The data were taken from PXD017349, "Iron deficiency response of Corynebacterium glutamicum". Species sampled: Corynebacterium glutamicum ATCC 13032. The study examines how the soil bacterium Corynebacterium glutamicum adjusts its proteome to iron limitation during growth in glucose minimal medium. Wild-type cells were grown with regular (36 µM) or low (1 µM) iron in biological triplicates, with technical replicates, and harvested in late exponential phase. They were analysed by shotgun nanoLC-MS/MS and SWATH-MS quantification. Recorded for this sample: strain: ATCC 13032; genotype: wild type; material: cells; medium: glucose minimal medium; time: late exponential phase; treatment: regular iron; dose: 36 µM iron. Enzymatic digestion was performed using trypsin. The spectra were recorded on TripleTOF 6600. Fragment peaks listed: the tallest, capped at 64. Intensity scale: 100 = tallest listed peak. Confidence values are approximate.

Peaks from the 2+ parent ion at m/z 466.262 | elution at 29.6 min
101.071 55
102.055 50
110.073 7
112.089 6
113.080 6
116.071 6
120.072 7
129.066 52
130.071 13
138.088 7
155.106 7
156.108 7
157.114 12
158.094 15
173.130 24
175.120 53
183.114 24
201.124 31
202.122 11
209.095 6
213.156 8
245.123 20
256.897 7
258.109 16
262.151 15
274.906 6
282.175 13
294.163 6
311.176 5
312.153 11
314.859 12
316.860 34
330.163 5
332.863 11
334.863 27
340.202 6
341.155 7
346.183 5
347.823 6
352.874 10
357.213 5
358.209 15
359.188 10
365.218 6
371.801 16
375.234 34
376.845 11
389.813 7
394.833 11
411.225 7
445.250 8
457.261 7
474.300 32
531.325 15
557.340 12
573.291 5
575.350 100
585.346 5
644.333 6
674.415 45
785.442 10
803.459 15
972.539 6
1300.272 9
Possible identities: {"GAEVTVLSR": "99%"}
Modified residues: none; Bonds covered: 7 of 8; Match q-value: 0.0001; Observed mass: 930.509 Da
Peak annotations:
575.35,y(5)
101.07,a(2)
175.12,y(1)
129.07,b(2)
102.06,Imm-E
674.42,y(6)
375.23,y(3)
474.30,y(4)
201.12,int(VT)
183.11,int(VT-H2O)
245.12,y(2)-NH3
258.11,b(3)
262.15,y(2)
358.21,y(3)-NH3
803.46,y(7)
158.09,y(1)-NH3
130.07,b(2) M+1
557.34,y(5)-H2O
312.15,int(EVT-H2O)
785.44,y(7)-H2O
457.26,prec-H2O 2+
330.16,int(EVT)